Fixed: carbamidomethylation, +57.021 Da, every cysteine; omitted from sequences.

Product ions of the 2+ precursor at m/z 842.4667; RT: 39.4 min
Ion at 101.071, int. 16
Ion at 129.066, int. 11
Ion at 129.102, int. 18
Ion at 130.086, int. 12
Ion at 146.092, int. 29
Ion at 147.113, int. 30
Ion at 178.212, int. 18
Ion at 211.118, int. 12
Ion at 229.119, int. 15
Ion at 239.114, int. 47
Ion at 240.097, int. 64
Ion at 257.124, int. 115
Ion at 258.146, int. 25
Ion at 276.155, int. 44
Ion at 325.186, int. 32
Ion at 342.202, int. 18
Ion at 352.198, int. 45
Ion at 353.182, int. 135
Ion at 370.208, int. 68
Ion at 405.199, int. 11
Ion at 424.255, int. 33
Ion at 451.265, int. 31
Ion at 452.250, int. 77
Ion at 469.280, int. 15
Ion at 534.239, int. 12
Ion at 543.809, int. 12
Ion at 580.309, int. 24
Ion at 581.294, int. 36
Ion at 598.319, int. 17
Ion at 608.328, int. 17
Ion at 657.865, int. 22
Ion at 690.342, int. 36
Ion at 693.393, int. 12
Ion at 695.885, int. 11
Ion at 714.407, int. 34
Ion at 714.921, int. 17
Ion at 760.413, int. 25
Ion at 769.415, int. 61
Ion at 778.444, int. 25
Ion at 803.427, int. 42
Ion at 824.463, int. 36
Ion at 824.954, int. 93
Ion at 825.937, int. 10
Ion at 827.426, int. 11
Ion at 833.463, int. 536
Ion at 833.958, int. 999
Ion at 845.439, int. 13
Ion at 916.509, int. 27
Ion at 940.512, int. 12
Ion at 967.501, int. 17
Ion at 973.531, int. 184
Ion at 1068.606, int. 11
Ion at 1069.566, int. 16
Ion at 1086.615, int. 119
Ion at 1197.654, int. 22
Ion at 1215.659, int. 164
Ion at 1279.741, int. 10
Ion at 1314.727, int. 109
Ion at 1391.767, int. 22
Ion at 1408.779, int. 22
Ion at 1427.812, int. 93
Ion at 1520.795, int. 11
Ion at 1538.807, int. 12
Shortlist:
1) QQLVELGLLREEEK 99%
Modified residues: none
Formula: C73H126N20O25
Calculated mass: 1682.9203 Da
Mass error: -0.9 ppm
Backbone bonds with an ion: 13 of 13
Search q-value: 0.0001
Stretches of unproven order: none
Peak labels:
147.113	y1 +K
276.155	y2 +E
405.199	y3 +E
534.239	y4 +E
690.342	y5 +R
803.427	y6 +L
916.509	y7 +L
973.531	y8 +G
1086.615	y9 +L
543.809	y9(2+)
1215.659	y10 +E
608.328	y10(2+)
1314.727	y11 +V
657.865	y11(2+)
1427.812	y12 +L
714.407	y12(2+)
778.444	y13(2+) +Q
257.124	b2 +QQ
370.208	b3 +L
469.280	b4 +V
598.319	b5 +E
1279.741	b11
1408.779	b12 +E
769.415	b13(2+) +E
129.102	y1-H2O
130.086	y1-NH3
258.146	y2-H2O
1068.606	y9-H2O
1197.654	y10-H2O
239.114	b2-H2O
240.097	b2-NH3
352.198	b3-H2O
353.182	b3-NH3
451.265	b4-H2O
452.250	b4-NH3
580.309	b5-H2O
581.294	b5-NH3
693.393	b6-H2O
1391.767	b12-NH3
695.885	b12-H2O(2+)
1520.795	b13-NH3
760.413	b13-H2O(2+)
101.071	a1
833.463	precursor-H2O(2+)
833.958	precursor-NH3(2+)
229.119	int(VE)
342.202	int(LVE)
714.921	y12(2+) isotope

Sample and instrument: Experimental condition: run type: standard; material: synthetic tryptic peptide pool. The fragmentation method was HCD, and the measurements were made on Orbitrap Fusion ETD. Sample: chemically synthesised peptides.